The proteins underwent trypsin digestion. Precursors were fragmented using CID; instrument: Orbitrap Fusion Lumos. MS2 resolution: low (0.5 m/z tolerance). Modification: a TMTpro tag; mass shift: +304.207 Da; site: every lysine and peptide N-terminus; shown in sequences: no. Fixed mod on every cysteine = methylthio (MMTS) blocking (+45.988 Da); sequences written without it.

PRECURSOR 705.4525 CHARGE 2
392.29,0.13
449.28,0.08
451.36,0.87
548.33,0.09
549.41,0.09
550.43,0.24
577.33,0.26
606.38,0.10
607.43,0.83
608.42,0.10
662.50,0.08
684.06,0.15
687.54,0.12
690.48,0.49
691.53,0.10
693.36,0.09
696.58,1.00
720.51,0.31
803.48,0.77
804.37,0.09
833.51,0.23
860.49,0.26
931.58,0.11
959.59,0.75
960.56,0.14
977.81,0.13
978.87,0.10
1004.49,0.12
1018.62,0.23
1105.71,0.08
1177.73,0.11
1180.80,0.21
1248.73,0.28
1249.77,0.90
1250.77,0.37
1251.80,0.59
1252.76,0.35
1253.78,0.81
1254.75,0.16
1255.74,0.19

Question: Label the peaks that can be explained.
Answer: b1 392.29 | b2 449.28 | y1 451.36 | y2 550.43 | b3 577.33 | y3 607.43 | y3 isotope 608.42 | b4 690.48 | b4 isotope 691.53 | precursor-H2O(2+) 696.58 | y4 720.51 | b5 803.48 | b5 isotope 804.37 | y5 833.51 | b6 860.49 | a7 931.58 | b7 959.59 | b7 isotope 960.56 | y7 1018.62

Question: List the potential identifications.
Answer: SGQLLGVK
How sure: 0.99

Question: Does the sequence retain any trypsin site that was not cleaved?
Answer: Zero.